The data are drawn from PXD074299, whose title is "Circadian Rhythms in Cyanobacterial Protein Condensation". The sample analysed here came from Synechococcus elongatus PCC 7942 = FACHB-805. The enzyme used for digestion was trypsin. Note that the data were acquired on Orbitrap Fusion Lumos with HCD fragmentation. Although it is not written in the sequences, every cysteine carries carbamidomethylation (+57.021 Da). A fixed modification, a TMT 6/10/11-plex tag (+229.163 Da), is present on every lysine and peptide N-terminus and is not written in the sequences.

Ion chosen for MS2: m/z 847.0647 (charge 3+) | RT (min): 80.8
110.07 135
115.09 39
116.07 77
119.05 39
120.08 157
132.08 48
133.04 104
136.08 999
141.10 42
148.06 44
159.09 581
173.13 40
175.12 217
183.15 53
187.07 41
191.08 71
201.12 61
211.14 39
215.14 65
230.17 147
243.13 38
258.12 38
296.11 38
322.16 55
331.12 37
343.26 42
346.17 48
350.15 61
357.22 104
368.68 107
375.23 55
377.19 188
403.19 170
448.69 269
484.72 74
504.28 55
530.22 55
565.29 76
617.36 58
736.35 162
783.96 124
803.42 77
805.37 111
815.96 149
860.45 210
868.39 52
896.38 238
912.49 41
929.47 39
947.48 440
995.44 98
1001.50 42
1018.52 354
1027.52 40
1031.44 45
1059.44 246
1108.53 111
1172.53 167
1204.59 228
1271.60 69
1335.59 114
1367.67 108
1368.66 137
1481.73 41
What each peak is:
133.04  imm. C(cam)
136.08  imm. Y
159.09  imm. W
173.13  TV-CO internal
175.12  y1
187.07  GE internal
201.12  TV internal
215.14  EL-CO internal
230.17  intact tag
243.13  EL internal
258.12  WA internal
322.16  YW-CO internal
331.12  SGGE internal
350.15  YW internal
357.22  y3-H2O
375.23  y3
504.28  y4
565.29  b3
617.36  y5
736.35  b5
803.42  y7
860.45  y8
868.39  a6
896.38  b6
929.47  y9-H2O
947.48  y9
995.44  b7-CH4SO
1018.52  y10
1031.44  a7
1059.44  b7
1108.53  b8-CH4SO
1172.53  b8
1204.59  y11
1271.60  b9-CH4SO
1335.59  b9
1367.67  y12
1368.66  y12 isotope
Suggested sequence: TSM(ox)GNCYLYWASGGELETVR [0.99]
Modified residues: oxidation on M3
Mass error: +0.0 ppm
Share of listed intensity explained: 72%
Neutral mass: 2538.172 Da